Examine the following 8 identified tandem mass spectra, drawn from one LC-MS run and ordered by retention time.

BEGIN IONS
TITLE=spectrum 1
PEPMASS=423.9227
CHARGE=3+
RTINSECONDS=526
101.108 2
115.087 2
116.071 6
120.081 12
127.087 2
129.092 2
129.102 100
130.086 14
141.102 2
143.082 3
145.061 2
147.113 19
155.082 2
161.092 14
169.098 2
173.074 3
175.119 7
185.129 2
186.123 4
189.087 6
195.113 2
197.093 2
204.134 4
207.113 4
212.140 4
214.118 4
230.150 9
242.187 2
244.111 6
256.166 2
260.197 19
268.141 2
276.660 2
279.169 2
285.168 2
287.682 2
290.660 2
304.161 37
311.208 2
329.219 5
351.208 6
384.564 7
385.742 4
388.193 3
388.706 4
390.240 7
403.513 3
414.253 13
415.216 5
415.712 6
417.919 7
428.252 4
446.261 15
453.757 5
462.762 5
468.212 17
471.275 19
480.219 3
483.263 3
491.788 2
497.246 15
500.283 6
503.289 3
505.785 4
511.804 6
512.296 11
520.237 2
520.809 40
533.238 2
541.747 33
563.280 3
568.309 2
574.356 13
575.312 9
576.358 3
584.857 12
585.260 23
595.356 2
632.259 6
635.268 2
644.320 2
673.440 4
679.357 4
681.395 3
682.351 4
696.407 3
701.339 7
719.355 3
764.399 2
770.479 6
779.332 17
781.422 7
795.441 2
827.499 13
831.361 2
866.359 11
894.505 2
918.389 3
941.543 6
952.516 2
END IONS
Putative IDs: {"TKVNGPVKGELK": "very strong"}
PTMs: none
What each peak is: 101.108 is imm. K, 129.102 is y(1)-H2O+, 130.086 is y(1)-NH3+, 147.113 is y(1)+, 212.140 is b(2)-H2O+, 230.150 is b(2)+, 242.187 is y(2)-H2O+, 260.197 is y(2)+, 279.169 is y(5)-NH3++, 287.682 is y(5)++, 290.660 is b(6)-NH3++, 311.208 is b(3)-H2O+, 329.219 is b(3)+, 385.742 is y(7)++, 390.240 is y(11)+++, 414.253 is y(8)++, 417.919 is prec-H2O+++, 428.252 is y(4)-H2O+, 446.261 is y(4)+, 462.762 is y(9)-NH3++, 471.275 is y(9)++, 500.283 is b(5)+, 505.785 is b(10)++, 511.804 is y(10)-H2O++, 512.296 is y(10)-NH3++, 520.809 is y(10)++, 574.356 is y(5)+, 584.857 is y(11)++, 696.407 is b(7)+, 770.479 is y(7)+, 827.499 is y(8)+, 941.543 is y(9)+

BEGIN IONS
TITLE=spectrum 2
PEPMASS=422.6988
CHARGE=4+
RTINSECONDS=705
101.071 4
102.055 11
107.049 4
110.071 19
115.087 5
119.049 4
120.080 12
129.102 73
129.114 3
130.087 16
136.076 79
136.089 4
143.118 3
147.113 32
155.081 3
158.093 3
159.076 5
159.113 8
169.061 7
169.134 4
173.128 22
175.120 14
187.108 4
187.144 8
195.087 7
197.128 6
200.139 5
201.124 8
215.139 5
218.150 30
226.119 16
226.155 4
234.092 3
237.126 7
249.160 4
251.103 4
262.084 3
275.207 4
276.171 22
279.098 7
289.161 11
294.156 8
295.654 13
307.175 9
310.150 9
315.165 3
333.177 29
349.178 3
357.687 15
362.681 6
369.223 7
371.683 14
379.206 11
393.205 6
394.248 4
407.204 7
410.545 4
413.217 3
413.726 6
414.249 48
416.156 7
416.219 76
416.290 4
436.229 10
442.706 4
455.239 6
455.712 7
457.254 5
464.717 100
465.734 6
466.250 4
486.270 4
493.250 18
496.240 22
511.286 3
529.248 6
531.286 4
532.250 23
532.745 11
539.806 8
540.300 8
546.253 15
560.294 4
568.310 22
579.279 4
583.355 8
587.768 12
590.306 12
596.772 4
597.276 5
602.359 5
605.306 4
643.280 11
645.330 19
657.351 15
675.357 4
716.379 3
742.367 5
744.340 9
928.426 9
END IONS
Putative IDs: {"TYRPSHADYTYDAK": "very strong"}
PTMs: none
What each peak is: 110.071 is imm. H, 129.102 is y(1)-H2O+, 129.114 is imm. R, 130.087 is y(1)-NH3+, 136.076 is imm. Y, 147.113 is y(1)+, 200.139 is y(2)-H2O+, 201.124 is y(2)-NH3+, 218.150 is y(2)+, 237.126 is a(2)+, 310.150 is b(8)+++, 315.165 is y(3)-H2O+, 333.177 is y(3)+, 362.681 is b(6)-H2O++, 371.683 is b(6)++, 407.204 is b(7)++, 455.712 is b(8)-H2O++, 464.717 is b(8)++, 496.240 is y(4)+, 546.253 is b(9)++, 579.279 is y(5)-H2O+, 587.768 is b(10)-H2O++, 596.772 is b(10)++, 597.276 is b(10)++ M+1, 605.306 is b(5)+, 742.367 is b(6)+, 928.426 is b(8)+
Another precursor seems to contribute: EGGFRKPGFGGR/3 at m/z 422.22, with 175.120 is y(1)+, 289.161 is y(3)+, 436.229 is y(4)+, 493.250 is y(5)+, 590.306 is y(6)+, 675.357 is b(6)+

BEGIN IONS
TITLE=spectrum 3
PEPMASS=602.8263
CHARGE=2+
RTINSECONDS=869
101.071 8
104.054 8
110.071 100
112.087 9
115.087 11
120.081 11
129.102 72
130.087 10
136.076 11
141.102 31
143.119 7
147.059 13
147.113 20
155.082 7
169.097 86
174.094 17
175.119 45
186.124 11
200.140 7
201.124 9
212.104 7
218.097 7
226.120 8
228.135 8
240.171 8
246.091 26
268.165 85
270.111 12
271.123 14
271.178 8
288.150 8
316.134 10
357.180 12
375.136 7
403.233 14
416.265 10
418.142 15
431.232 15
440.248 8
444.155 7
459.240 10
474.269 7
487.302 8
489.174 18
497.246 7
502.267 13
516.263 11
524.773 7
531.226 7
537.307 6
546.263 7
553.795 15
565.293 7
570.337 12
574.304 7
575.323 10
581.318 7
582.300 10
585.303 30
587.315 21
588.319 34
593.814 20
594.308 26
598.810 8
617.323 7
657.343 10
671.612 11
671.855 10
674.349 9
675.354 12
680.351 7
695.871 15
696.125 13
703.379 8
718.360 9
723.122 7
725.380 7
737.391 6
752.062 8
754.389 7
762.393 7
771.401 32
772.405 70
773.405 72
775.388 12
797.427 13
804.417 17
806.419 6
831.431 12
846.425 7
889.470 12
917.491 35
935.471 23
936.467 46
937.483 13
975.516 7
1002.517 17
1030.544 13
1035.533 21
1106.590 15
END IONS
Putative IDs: {"MRLTSEQAIR": "strong"}
PTMs: none
What each peak is: 101.071 is imm. Q, 104.054 is imm. M, 112.087 is imm. R-NH3, 175.119 is y(1)+, 271.123 is b(2)-NH3+, 271.178 is y(2)-NH3+, 288.150 is b(2)+, 487.302 is y(4)+, 537.307 is y(9)++, 593.814 is prec-H2O++, 594.308 is prec-NH3++, 703.379 is y(6)+, 718.360 is b(6)+, 804.417 is y(7)+, 846.425 is b(7)+, 917.491 is y(8)+, 1030.544 is b(9)+

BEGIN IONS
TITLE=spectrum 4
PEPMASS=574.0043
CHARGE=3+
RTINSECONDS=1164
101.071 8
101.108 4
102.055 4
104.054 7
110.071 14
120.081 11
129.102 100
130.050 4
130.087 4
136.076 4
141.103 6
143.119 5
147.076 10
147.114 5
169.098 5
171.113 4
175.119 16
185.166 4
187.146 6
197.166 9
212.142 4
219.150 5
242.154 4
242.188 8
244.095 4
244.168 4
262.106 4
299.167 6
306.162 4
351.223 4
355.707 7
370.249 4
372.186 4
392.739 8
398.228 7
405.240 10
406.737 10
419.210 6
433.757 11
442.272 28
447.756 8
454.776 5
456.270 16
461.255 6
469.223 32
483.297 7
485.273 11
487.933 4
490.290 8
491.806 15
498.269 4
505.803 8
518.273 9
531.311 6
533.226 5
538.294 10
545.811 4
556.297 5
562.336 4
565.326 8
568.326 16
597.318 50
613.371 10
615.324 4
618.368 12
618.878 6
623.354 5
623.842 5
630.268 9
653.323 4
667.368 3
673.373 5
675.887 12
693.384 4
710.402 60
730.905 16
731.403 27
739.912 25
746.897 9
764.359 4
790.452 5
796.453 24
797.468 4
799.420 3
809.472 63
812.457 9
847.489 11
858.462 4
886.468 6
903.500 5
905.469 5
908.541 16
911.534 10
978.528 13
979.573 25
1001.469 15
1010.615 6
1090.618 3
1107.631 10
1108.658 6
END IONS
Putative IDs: {"KIQDKQAVVLKYMR": "very strong"}
PTMs: none
What each peak is: 101.071 is imm. Q, 101.108 is a(1)+, 104.054 is imm. M, 136.076 is imm. Y, 143.119 is int(AV-CO), 171.113 is int(AV), 175.119 is y(1)+, 242.188 is b(2)+, 244.095 is int(QD), 299.167 is y(4)++, 306.162 is y(2)+, 355.707 is y(5)++, 370.249 is b(3)+, 372.186 is int(QDK), 398.228 is b(7)-NH3++, 405.240 is y(6)++, 406.737 is b(7)++, 447.756 is b(8)-NH3++, 454.776 is y(7)++, 456.270 is b(8)++, 469.223 is y(3)+, 485.273 is b(4)+, 490.290 is y(8)++, 505.803 is b(9)++, 545.811 is y(9)-NH3++, 568.326 is prec-NH3+++, 597.318 is y(4)+, 613.371 is b(5)+, 618.368 is y(10)++, 667.368 is y(11)-NH3++, 675.887 is y(11)++, 693.384 is y(5)-NH3+, 710.402 is y(5)+, 730.905 is y(12)-H2O++, 731.403 is y(12)-NH3++, 739.912 is y(12)++, 796.453 is y(13)++, 809.472 is y(6)+, 812.457 is b(7)+, 908.541 is y(7)+, 911.534 is b(8)+, 979.573 is y(8)+, 1010.615 is b(9)+, 1090.618 is y(9)-NH3+, 1107.631 is y(9)+

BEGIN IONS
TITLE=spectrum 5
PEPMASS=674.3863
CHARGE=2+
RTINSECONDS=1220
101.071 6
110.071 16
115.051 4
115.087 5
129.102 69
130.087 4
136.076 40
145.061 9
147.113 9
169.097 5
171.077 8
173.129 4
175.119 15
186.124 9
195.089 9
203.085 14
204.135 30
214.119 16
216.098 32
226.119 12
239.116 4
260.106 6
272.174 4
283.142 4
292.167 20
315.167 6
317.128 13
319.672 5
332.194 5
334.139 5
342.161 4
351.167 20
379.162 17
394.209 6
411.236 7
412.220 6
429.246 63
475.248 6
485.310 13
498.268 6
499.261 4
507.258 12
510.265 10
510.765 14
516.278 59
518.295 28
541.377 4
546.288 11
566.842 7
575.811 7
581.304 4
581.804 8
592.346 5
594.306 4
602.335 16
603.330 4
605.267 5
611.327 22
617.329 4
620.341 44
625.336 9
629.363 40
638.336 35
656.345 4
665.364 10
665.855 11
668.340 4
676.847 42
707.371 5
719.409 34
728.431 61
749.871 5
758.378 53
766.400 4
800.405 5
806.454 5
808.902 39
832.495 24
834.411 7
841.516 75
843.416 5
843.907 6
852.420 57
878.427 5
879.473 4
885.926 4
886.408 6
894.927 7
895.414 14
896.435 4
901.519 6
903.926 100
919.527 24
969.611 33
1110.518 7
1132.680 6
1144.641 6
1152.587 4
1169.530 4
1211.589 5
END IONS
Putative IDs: {"SGAYKLVISPQGK": "very strong"}
PTMs: none
What each peak is: 101.071 is imm. Q, 129.102 is y(1)-H2O+, 130.087 is y(1)-NH3+, 136.076 is imm. Y, 145.061 is b(2)+, 147.113 is y(1)+, 186.124 is y(2)-H2O+, 204.135 is y(2)+, 216.098 is b(3)+, 226.119 is int(PQ), 283.142 is int(PQG), 292.167 is int(YK), 315.167 is y(3)-NH3+, 332.194 is y(3)+, 351.167 is a(4)+, 379.162 is b(4)+, 411.236 is y(4)-H2O+, 412.220 is y(4)-NH3+, 429.246 is y(4)+, 485.310 is y(9)++, 498.268 is y(5)-H2O+, 507.258 is b(5)+, 516.278 is y(5)+, 566.842 is y(10)++, 592.346 is a(6)+, 602.335 is b(6)-H2O+, 620.341 is b(6)+, 629.363 is y(6)+, 719.409 is b(7)+, 728.431 is y(7)+, 832.495 is b(8)+, 841.516 is y(8)+, 901.519 is b(9)-H2O+, 919.527 is b(9)+, 969.611 is y(9)+, 1132.680 is y(10)+, 1144.641 is b(11)+
Another precursor seems to contribute: GGVCSTYMADRLQPGHTAR/3 at m/z 673.99, with 115.051 is b(2)+, 175.119 is y(1)+, 214.119 is b(3)+, 317.128 is b(4)+, 638.336 is y(6)+, 766.400 is y(7)+

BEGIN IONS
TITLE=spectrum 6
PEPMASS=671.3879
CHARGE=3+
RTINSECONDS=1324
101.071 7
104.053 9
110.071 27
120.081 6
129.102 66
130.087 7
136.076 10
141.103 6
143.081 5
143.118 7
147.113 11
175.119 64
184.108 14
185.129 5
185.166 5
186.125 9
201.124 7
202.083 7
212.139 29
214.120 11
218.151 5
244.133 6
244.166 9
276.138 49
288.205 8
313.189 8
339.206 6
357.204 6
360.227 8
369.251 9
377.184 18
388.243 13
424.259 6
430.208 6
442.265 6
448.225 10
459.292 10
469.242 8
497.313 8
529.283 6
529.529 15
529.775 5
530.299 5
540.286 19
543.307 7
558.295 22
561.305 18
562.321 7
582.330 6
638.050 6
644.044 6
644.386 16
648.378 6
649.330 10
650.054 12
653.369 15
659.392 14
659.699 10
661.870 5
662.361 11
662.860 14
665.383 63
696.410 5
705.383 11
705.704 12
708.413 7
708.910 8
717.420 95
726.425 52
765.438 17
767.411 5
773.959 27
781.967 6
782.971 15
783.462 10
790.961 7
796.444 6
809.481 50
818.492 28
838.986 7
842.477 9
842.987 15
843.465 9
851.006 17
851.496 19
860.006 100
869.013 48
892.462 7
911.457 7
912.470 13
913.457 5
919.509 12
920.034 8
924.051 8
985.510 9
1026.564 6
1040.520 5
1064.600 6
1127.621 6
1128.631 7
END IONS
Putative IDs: {"M(+15.99)KTALPTIGIRPTIDGRR": "strong"}
PTMs: oxidation on M1
What each peak is: 104.053 is imm. M, 175.119 is y(1)+, 185.129 is int(AL), 212.139 is b(2)-CH4SO+, 276.138 is b(2)+, 313.189 is b(3)-CH4SO+, 377.184 is b(3)+, 388.243 is y(3)+, 430.208 is b(4)-H2O+, 448.225 is b(4)+, 561.305 is b(5)+, 562.321 is y(10)-NH3++, 648.378 is b(12)++, 650.054 is prec-CH4SO+++, 665.383 is prec-H2O+++, 717.420 is y(13)-H2O++, 726.425 is y(13)++, 773.959 is y(14)-H2O++, 782.971 is y(14)++, 796.444 is y(7)-H2O+, 809.481 is y(15)-H2O++, 818.492 is y(15)++, 860.006 is y(16)-H2O++, 869.013 is y(16)++, 912.470 is b(9)-NH3+, 919.509 is b(17)++, 924.051 is y(17)-H2O++

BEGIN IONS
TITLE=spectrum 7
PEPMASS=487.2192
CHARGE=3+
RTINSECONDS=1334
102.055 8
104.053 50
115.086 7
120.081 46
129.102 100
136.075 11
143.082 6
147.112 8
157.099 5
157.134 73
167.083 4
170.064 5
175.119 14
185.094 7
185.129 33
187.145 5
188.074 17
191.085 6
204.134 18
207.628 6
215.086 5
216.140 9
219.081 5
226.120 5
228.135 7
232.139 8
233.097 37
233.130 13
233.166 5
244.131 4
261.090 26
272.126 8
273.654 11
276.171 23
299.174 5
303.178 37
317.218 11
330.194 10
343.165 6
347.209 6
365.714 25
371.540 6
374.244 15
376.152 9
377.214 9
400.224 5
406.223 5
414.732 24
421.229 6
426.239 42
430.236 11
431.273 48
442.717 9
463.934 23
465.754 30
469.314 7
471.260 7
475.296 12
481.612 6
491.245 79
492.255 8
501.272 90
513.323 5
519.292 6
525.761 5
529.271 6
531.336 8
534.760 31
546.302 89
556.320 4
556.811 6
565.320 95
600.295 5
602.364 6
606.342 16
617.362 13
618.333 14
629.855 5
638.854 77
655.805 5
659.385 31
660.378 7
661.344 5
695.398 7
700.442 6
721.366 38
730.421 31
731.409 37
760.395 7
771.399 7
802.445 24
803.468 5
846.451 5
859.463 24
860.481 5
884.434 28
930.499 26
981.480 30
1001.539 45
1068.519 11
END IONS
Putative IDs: {"MEMSPYDMTKAR": "very strong"}
PTMs: none
What each peak is: 102.055 is imm. E, 104.053 is imm. M, 136.075 is imm. Y, 175.119 is y(1)+, 233.097 is a(2)+, 261.090 is b(2)+, 374.244 is y(3)+, 376.152 is int(PYD), 442.717 is y(7)++, 475.296 is y(4)+, 491.245 is y(8)++, 525.761 is y(9)-H2O++, 534.760 is y(9)++, 606.342 is y(5)+, 655.805 is y(11)-H2O++, 721.366 is y(6)+, 884.434 is y(7)+, 981.480 is y(8)+, 1068.519 is y(9)+
Another precursor seems to contribute: ALFKAAEALDKAGR/3 at m/z 487.61, with 185.129 is b(2)+, 232.139 is y(2)+, 303.178 is y(3)+, 431.273 is y(4)+, 546.302 is y(5)+, 602.364 is b(6)+, 659.385 is y(6)+, 730.421 is y(7)+, 731.409 is b(7)+, 802.445 is b(8)+, 859.463 is y(8)+, 930.499 is y(9)+, 1001.539 is y(10)+

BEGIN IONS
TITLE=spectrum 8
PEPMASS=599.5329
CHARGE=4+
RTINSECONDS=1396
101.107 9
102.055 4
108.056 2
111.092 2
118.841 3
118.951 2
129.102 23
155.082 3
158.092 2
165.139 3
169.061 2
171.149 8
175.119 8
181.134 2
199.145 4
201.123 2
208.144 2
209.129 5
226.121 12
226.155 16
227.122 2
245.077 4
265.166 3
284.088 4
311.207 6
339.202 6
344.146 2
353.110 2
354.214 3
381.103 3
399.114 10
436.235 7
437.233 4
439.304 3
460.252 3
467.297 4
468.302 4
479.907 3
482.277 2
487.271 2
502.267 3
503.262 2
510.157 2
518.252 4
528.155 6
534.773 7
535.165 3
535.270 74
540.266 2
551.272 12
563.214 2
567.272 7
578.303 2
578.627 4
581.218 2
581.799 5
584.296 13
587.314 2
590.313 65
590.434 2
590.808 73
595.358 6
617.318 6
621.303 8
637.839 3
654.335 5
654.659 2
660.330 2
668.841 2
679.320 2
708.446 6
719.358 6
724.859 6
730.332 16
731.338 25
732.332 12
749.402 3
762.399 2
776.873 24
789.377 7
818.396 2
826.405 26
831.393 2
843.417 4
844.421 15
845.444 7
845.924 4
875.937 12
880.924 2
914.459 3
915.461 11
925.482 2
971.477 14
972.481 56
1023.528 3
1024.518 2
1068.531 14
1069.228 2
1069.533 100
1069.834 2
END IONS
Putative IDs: {"EGDDEVVVDTMRYHKSEMVR": "very strong"}
PTMs: none
What each peak is: 101.107 is imm. K, 102.055 is a(1)+, 158.092 is y(1)-NH3+, 169.061 is b(2)-H2O+, 175.119 is y(1)+, 284.088 is b(3)-H2O+, 399.114 is b(4)-H2O+, 479.907 is y(11)+++, 518.252 is y(12)+++, 528.155 is b(5)-H2O+, 551.272 is y(13)+++, 584.296 is y(14)+++, 617.318 is y(15)+++, 621.303 is y(5)+, 660.330 is y(16)+++, 668.841 is y(10)++, 719.358 is y(11)++, 749.402 is y(6)+, 776.873 is y(12)++, 826.405 is y(13)++, 875.937 is y(14)++, 925.482 is y(15)++
Another precursor seems to contribute: KPGAIYMGGFR/2 at m/z 598.82, with 226.155 is b(2)+, 354.214 is b(4)+, 467.297 is b(5)+, 567.272 is y(5)+, 730.332 is y(6)+, 843.417 is y(7)+, 914.459 is y(8)+, 971.477 is y(9)+, 1068.531 is y(10)+

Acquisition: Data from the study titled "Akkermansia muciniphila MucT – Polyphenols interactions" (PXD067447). The sample analysed here came from Akkermansia muciniphila ATCC BAA-835. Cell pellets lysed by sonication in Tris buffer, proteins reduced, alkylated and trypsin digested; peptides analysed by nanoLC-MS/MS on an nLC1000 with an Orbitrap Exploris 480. Recorded for this sample: strain: MucT (ATCC BAA-835); material: cells; medium: basal medium; treatment: vehicle control; time: 21 h. The digest was prepared with trypsin. The mass spectrometer used was Orbitrap Exploris 480, with HCD as the fragmentation method.